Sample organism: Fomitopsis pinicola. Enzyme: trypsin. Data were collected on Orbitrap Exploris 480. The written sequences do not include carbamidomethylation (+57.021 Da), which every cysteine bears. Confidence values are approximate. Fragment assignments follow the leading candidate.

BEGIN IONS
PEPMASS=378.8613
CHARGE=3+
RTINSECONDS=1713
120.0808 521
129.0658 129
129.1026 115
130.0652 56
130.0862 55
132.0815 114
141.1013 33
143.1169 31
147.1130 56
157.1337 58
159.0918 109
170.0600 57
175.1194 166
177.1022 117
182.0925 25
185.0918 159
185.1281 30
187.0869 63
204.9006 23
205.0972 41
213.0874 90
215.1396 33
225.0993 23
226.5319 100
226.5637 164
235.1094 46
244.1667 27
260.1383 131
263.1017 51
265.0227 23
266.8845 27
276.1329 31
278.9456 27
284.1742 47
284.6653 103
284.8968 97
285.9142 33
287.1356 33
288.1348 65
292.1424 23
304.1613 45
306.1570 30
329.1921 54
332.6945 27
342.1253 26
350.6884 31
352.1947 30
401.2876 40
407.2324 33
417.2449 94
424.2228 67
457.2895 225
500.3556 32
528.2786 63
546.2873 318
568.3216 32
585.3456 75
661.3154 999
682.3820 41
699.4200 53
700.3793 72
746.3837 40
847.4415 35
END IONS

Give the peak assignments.
120.08 imm. F, 129.10 y1-18, 130.09 y1-17, 147.11 y1, 159.09 imm. W, 260.14 a2, 284.67 y5-17^2, 288.13 b2, 350.69 y6^2, 424.22 y7^2, 457.29 y4, 568.32 y5-17, 585.35 y5, 700.38 y6, 847.44 y7

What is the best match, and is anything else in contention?
TWFDQPGRK
Match probability: 0.99
Competing matches: none found

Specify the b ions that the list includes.
b2.